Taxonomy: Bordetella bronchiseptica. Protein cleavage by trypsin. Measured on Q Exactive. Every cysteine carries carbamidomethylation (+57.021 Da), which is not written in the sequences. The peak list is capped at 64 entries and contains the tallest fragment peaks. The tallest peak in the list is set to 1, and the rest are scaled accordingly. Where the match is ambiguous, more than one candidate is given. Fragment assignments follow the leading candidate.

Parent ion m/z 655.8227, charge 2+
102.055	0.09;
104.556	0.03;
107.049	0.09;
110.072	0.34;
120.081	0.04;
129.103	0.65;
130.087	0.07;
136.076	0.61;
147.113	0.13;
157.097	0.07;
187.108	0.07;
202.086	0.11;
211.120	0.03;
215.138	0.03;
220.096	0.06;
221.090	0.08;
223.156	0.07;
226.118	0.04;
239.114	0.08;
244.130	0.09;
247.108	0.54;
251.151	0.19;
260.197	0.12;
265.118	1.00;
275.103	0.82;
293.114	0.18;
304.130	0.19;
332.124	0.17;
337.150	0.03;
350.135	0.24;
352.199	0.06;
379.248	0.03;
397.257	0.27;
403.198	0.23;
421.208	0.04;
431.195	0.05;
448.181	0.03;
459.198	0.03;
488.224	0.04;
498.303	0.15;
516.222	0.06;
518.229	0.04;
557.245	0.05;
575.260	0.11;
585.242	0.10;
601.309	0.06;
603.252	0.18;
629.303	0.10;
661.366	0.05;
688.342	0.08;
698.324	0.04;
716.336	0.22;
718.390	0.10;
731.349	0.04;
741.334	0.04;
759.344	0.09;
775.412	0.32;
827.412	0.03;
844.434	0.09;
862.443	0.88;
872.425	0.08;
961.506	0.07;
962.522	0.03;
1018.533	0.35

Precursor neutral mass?
1309.631 Da [(m/z − 1.00728) × 2].

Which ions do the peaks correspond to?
[(147.113, "y1"), (260.197, "y2"), (397.257, "y3"), (498.303, "y4"), (661.366, "y5"), (718.390, "y6"), (775.412, "y7"), (862.443, "y8"), (961.506, "y9"), (1018.533, "y10"), (293.114, "b2"), (350.135, "b3"), (129.103, "y1-H2O"), (130.087, "y1-NH3"), (379.248, "y3-H2O"), (844.434, "y8-H2O"), (275.103, "b2-H2O"), (332.124, "b3-H2O"), (431.195, "b4-H2O"), (518.229, "b5-H2O"), (102.055, "a1"), (265.118, "a2"), (157.097, "int(GV)"), (187.108, "int(VS)"), (211.120, "int(TH-CO)"), (221.090, "int(YG)"), (223.156, "int(HL-CO)"), (226.118, "int(GVS-H2O)"), (239.114, "int(TH)"), (244.130, "int(GVS)"), (251.151, "int(HL)"), (352.199, "int(THL)"), (459.198, "int(GYTH)"), (110.072, "Imm-H"), (136.076, "Imm-Y")]

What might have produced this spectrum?
EYGVSGGYTHLK (prob. 0.99)

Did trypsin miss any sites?
Count: 0.

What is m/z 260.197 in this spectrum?
Identity of m/z 260.197: y2 - the last 2 residues (LK), charge 1+.

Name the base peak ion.
m/z 265.118: a2, the first 2 residues (EY), charge 1+, minus CO.

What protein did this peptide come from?
NAD(P)H-binding protein, PF13460 family (L490_4995, A0ABR4RFM6), residues 297 to 308.